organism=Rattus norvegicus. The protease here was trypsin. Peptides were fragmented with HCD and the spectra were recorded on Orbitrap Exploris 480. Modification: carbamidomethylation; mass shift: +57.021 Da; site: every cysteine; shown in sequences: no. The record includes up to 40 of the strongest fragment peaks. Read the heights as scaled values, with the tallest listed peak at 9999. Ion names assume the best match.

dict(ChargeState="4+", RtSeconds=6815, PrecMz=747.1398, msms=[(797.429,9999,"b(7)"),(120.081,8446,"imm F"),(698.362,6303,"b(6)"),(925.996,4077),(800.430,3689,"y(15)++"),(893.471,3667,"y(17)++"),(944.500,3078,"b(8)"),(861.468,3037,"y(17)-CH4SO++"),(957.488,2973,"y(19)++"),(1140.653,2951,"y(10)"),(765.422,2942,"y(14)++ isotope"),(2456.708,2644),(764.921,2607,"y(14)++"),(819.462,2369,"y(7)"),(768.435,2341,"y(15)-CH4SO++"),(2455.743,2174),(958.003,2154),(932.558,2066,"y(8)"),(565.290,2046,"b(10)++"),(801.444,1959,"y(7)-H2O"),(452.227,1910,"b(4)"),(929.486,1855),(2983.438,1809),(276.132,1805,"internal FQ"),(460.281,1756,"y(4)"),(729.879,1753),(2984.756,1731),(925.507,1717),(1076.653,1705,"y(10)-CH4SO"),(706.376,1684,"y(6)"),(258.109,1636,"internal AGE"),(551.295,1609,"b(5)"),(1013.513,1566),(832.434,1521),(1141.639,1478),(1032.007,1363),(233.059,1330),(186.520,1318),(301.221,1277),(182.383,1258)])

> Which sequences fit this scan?
- LSNHVFVFQGAGEAAM[+15.9949]GIAHLLVM[+15.9949]ALEK, 99%

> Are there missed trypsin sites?
No missed cleavages.

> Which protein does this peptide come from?
Malic enzyme (Me3, A0A0G2K4C6), residues 381 to 408.

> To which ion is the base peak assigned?
m/z 797.429: b(7), the first 7 residues (LSNHVFV), charge 1+.

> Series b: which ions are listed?
b4, b5, b6, b7, b8 and b10.